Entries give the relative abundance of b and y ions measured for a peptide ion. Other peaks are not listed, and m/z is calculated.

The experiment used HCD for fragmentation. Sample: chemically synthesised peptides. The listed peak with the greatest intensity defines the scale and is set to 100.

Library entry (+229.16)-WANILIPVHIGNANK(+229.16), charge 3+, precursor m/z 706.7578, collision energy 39
376.276 17 y1
416.250 11 b1
487.287 10 b2
490.319 19 y2
491.785 24 y7 2+
541.319 1 y8 2+
561.356 16 y3
589.846 9 y9 2+
601.330 50 b3
637.385 7 b9 2+
646.388 2 y10 2+
675.399 16 y4
693.927 1 b10 2+
714.414 77 b4
722.437 1 b11 2+
732.420 100 y5
779.459 1 b12 2+
827.498 92 b5
845.504 41 y6
940.582 67 b6
982.563 12 y7
1037.635 2 b7
1081.632 3 y8
1136.703 17 b8
1178.684 13 y9

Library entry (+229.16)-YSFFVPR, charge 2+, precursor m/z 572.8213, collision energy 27
175.119 59 y1
272.172 65 y2
371.240 10 y3
393.234 49 b1
480.266 18 b2
518.309 12 y4
627.334 31 b3
665.377 12 y5
752.409 39 y6
774.402 59 b4
873.471 100 b5
970.524 6 b6

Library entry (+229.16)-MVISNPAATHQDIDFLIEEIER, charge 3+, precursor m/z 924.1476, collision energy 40
175.119 47 y1
361.211 37 b1
417.246 13 y3
460.279 55 b2
546.288 15 y4
573.363 48 b3
660.395 39 b4
774.438 100 b5
788.415 8 y6
861.938 11 b14 2+
871.491 11 b6
901.499 15 y7
942.528 18 b7
1013.565 20 b8
1048.567 39 y8
1114.613 11 b9
1163.594 14 y9
1276.678 18 y10
1391.705 18 y11
1519.764 10 y12
1656.823 7 y13

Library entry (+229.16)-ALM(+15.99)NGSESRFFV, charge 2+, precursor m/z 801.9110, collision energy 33
265.155 20 y2
301.207 90 b1
414.291 70 b2
561.327 20 b3
596.303 40 b9 2+
655.356 100 y5
669.837 10 b10 2+
743.372 30 b11 2+
819.423 10 b6
928.452 20 y8
948.466 30 b7
1042.495 20 y9
1189.531 10 y10

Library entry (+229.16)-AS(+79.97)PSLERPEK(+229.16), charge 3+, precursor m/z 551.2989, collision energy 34
301.207 14 b1
301.689 14 y3 2+
376.276 20 y1
379.740 19 y4 2+
444.261 6 y5 2+
468.206 16 b2
500.803 8 y6 2+
505.318 9 y2
525.763 5 b7 2+
544.319 3 y7 2+
592.845 100 y8 2+
602.371 55 y3
652.290 2 b4

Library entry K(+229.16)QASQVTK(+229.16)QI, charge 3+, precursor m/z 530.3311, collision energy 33
132.102 4 y1
243.666 15 b2 2+
260.160 17 y2
279.184 28 b3 2+
322.700 15 b4 2+
386.729 16 b5 2+
436.264 16 b6 2+
486.324 84 b2
486.787 4 b7 2+
557.361 45 b3
617.418 39 y3
644.393 27 b4
665.416 68 b8 2+
718.466 100 y4
772.451 28 b5
817.534 39 y5
871.520 5 b6
945.593 16 y6
1032.625 4 y7

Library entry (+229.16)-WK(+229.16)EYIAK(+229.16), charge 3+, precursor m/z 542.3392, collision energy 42
376.276 64 y1
387.257 19 b2 2+
416.250 32 b1
447.313 100 y2
451.779 90 b3 2+
533.310 76 b4 2+
560.397 44 y3
589.852 31 b5 2+
605.384 35 y6 2+
625.371 13 b6 2+
723.460 37 y4
773.507 2 b2
852.503 22 y5
902.550 8 b3
1065.613 10 b4
1178.697 5 b5

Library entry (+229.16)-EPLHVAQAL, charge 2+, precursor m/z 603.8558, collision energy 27
132.102 2 y1
203.139 2 y2
331.198 8 y3
353.708 42 b4 2+
359.213 5 b1
402.235 6 y4
403.242 33 b5 2+
438.761 39 b6 2+
501.303 3 y5
502.790 100 b7 2+
538.309 86 b8 2+
569.350 8 b3
638.362 2 y6
706.409 11 b4
805.477 11 b5
848.499 1 y8
876.514 8 b6

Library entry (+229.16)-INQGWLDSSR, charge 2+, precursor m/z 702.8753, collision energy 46
175.119 79 y1
262.151 13 y2
343.254 35 b1
349.183 100 y3
457.297 34 b2
464.210 9 y4
577.294 4 y5
585.356 24 b3
642.377 51 b4
763.373 4 y6
820.395 4 y7
828.457 9 b5
948.453 3 y8
1062.496 3 y9

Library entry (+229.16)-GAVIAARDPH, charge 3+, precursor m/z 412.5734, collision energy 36
156.077 100 y1
253.130 38 y2
287.192 5 b1
358.229 33 b2
434.782 17 b7 2+
457.297 56 b3
492.295 40 b8 2+
540.822 1 b9 2+
570.381 14 b4
595.295 4 y5
641.418 12 b5
666.332 11 y6
712.456 6 b6
779.416 1 y7

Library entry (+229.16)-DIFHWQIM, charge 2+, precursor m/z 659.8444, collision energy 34
150.058 10 y1
263.142 3 y2
345.197 10 b1
371.708 80 b4 2+
391.201 2 y3
458.281 18 b2
464.748 57 b5 2+
528.777 100 b6 2+
585.319 10 b7 2+
605.350 65 b3
742.409 72 b4
928.488 6 b5

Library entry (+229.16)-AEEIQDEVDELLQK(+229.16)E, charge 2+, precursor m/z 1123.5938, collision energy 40
301.207 34 b1
430.250 50 b2
505.318 34 y2
559.292 100 b3
633.377 30 y3
672.377 34 b4
746.461 20 y4
800.435 21 b5
859.545 10 y5
915.462 41 b6
988.588 12 y6
1044.505 22 b7
1103.615 6 y7
1143.573 7 b8
1202.683 2 y8
1258.600 15 b9
1331.726 2 y9
1387.643 10 b10
1446.753 2 y10
1500.727 2 b11

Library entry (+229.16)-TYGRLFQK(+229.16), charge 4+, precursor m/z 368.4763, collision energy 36
326.205 3 y3 2+
331.218 1 b1
354.206 27 b4 2+
376.276 81 y1
410.748 7 b5 2+
460.798 5 y5 2+
484.282 8 b6 2+
489.308 100 y6 2+
494.281 7 b2
504.334 23 y2
551.303 4 b3
570.840 10 y7 2+
651.403 15 y3
764.487 9 y4
820.488 18 b5